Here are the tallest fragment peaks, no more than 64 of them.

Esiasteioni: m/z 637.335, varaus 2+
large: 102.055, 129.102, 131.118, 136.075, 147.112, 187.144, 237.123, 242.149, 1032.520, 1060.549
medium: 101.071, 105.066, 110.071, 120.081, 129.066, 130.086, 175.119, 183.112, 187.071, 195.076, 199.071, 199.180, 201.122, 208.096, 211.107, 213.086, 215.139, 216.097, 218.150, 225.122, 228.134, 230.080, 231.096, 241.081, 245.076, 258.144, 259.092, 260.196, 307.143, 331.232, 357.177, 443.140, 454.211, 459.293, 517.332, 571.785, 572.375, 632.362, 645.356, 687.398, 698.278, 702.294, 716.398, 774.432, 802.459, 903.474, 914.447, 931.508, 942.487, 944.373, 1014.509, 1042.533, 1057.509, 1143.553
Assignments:
| m/z | ion |
|---|---|
| 147.112 | y1 +K |
| 218.150 | y2 +A |
| 331.232 | y3 +L |
| 459.293 | y4 +Q |
| 572.375 | y5 +L |
| 687.398 | y6 +D |
| 774.432 | y7 +S |
| 903.474 | y8 +E |
| 1032.520 | y9 +E |
| 242.149 | b2 +LQ |
| 702.294 | b6 |
| 129.102 | y1-H2O |
| 130.086 | y1-NH3 |
| 201.122 | y2-NH3 |
| 1014.509 | y9-H2O |
| 1143.553 | y10-NH3 |
| 571.785 | y10-H2O++ |
| 225.122 | b2-NH3 |
| 357.177 | int. DLQ |
| 101.071 | Imm-Q |
| 102.055 | Imm-E |
Interpretation: LQEESDLQLAK - confident, 99%
Calculated monoisotopic mass: 1272.6561 Da
Backbone bonds with an ion: 9 of 10
Precursor neutral mass: 1272.655 Da
Residues whose order the peaks leave open: L1-Q2

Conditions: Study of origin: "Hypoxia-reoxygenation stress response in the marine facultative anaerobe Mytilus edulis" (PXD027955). The sample originates from Mytilus edulis. Experimental condition: material: digestive gland mitochondria; extract: phosphoprotein enrichment; treatment: hypoxia-reoxygenation (10 min anoxia, 15 min reoxygenation). The proteins were cleaved with trypsin. Which instrument? Q Exactive.